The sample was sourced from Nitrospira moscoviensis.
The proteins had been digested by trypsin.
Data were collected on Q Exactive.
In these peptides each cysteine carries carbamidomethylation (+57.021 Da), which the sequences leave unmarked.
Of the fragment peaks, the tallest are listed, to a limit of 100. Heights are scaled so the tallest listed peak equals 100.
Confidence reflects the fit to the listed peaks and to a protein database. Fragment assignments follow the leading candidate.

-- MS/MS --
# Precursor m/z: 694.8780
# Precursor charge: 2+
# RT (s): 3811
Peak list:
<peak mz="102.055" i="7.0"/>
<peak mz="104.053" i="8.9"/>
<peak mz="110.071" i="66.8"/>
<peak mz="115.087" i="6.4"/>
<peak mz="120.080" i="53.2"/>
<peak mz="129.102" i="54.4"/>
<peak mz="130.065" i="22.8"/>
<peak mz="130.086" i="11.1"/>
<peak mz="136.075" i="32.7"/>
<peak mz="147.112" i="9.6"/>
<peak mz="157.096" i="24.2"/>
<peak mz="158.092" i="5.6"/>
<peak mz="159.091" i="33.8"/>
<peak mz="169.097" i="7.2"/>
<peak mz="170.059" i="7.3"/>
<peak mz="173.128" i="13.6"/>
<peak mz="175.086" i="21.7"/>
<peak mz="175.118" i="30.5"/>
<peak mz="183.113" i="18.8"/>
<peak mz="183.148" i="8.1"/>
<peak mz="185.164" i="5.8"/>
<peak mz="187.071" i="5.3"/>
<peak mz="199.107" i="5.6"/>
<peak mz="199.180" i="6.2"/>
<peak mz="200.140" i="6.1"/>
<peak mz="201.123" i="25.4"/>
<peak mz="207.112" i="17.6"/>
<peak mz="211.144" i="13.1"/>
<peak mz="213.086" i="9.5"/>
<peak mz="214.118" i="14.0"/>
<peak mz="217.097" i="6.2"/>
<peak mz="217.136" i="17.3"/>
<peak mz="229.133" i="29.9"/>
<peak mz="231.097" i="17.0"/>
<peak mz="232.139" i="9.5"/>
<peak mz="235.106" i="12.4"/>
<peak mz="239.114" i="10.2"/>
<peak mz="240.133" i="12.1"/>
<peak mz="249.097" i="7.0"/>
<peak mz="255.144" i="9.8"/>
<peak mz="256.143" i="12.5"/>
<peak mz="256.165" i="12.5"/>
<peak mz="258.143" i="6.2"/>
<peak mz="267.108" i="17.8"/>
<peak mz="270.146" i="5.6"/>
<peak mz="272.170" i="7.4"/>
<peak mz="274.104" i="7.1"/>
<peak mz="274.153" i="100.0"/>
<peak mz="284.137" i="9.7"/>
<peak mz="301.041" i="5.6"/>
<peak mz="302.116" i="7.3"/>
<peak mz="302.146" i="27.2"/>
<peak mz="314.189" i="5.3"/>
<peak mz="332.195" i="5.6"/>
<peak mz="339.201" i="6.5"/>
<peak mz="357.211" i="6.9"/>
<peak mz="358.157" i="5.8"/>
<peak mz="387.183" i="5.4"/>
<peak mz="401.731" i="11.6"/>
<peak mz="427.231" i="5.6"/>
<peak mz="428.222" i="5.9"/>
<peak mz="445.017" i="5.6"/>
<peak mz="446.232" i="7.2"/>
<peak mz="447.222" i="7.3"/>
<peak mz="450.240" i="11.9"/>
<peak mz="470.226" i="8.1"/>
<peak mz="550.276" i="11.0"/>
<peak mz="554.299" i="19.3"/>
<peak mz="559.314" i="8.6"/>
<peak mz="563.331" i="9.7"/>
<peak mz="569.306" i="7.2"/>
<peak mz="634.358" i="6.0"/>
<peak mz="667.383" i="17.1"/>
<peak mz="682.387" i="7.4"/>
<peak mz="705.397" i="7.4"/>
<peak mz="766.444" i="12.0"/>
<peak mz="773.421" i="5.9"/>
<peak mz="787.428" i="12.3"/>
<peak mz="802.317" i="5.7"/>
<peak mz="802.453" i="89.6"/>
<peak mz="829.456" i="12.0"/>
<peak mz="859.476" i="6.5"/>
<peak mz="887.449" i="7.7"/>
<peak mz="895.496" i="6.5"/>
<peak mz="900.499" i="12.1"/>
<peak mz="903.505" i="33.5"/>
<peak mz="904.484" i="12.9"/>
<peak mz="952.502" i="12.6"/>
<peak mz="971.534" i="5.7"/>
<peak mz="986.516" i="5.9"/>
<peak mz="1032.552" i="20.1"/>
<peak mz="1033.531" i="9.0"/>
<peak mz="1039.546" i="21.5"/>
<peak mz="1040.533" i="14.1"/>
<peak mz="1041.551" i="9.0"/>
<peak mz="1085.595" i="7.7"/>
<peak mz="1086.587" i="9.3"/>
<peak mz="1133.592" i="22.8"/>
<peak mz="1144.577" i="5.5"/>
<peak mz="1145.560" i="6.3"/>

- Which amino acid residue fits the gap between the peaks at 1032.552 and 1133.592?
  The residue mass of threonine (T) is 101.048, which matches the gap of 101.040.

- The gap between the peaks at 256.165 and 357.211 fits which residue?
  Gap: 101.046 | Match: threonine (T) | Residue mass: 101.048

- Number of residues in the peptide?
  13 amino acid residues.

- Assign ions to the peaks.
  102.055 immonium E
120.080 immonium F
129.102 a2
157.096 b2
158.092 y1-17
175.118 y1
240.133 int PAA
256.165 b3
270.146 int TPA
332.195 int ALF
339.201 b4-18
357.211 b4
401.731 y7^2+
450.240 y3
563.331 y4
634.358 y5
705.397 y6
802.453 y7
903.505 y8
1032.552 y9
1086.587 b11
1133.592 y10

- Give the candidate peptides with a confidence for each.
  GVVTETPAALFQR
Reliability: very strong

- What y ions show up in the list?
  y1, y3, y4, y5, y6, y7, y8, y9 and y10.

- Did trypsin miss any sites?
  The peptide contains none.

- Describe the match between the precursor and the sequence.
  Using the theoretical m/z of 694.8803, one obtains an error of -3.3 ppm.